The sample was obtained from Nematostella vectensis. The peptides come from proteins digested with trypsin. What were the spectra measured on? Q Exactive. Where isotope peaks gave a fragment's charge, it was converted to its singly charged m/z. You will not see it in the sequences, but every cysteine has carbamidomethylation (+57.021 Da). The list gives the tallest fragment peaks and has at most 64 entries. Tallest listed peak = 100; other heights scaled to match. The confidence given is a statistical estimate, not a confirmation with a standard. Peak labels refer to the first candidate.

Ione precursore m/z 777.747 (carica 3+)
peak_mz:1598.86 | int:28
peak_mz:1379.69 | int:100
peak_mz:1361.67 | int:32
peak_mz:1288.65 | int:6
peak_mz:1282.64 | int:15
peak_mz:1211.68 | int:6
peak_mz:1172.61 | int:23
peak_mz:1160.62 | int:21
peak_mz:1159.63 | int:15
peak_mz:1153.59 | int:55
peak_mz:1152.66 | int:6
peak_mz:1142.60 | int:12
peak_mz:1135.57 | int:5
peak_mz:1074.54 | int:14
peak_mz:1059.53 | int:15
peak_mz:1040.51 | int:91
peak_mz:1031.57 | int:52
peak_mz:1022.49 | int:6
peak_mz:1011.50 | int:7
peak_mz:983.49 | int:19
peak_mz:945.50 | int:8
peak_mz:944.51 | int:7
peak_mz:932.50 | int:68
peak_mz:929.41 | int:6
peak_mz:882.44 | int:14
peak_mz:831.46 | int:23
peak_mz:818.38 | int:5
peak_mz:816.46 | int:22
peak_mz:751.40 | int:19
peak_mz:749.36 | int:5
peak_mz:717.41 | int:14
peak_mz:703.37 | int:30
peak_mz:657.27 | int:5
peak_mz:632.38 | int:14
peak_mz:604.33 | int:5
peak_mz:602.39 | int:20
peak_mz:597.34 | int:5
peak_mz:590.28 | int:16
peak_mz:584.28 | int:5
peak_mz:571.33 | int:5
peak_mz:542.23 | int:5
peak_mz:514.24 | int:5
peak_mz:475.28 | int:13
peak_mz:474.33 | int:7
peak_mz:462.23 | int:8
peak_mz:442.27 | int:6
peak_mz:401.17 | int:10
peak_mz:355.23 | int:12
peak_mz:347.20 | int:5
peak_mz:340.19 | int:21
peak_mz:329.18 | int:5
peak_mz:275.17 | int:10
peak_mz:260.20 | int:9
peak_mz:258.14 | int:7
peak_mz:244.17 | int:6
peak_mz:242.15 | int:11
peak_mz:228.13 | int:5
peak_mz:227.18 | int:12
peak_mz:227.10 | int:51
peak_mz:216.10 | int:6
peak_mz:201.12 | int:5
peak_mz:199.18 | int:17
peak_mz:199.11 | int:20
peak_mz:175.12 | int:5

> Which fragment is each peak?
y2 at 260.20; y4 at 474.33; y6 at 602.39; y7 at 717.41; y8 at 831.46; y9 at 932.50; y10 at 1031.57; y11 at 1159.63; b2 at 227.18; b3 at 355.23; b4 at 442.27; b10 at 1059.53; b11 at 1172.61; y11-NH3 at 1142.60; b5-H2O at 571.33; a2 at 199.18; LQS internal at 329.18

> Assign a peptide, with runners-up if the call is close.
ILQSFGQNGNIQVTNDGATILK
How sure: 0.99
Other possibilities: none

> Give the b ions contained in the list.
b2, b3, b4, b10 and b11.

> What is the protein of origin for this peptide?
T-complex protein 1 subunit beta (NEMVEDRAFT_v1g191440, A7SMT1), residues 49 to 70.